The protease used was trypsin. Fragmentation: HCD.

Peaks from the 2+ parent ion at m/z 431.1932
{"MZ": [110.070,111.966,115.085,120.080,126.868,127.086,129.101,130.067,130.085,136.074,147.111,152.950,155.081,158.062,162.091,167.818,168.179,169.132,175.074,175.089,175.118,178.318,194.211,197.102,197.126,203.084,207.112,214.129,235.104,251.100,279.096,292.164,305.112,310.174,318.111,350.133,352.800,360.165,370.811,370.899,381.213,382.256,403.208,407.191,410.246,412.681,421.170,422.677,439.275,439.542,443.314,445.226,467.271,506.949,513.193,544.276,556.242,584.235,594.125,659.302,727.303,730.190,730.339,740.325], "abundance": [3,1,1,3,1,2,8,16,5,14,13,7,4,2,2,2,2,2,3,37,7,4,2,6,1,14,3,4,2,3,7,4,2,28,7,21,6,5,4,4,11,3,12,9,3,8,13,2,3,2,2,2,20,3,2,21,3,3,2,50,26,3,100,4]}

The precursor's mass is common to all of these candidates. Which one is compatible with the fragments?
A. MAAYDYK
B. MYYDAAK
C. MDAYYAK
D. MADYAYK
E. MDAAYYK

Answer: D
b and y ions matched in the spectrum: 5 for A, 2 for B, 5 for C, 8 for D and 5 for E.

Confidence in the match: 99%
Annotated peaks: {"y1": 147.111, "y2": 310.174, "y3": 381.213, "y4": 544.276, "y5": 659.302, "y6": 730.339, "b2": 203.084, "b3": 318.111, "y1-18": 129.101, "y1-17": 130.085, "y2-18": 292.164, "a2": 175.089, "precursor-17^2+": 422.677, "internal DY-28": 251.100, "internal DY": 279.096, "internal ADY": 350.133, "internal ADYA": 421.170, "internal DYAY": 513.193, "Y immonium": 136.074}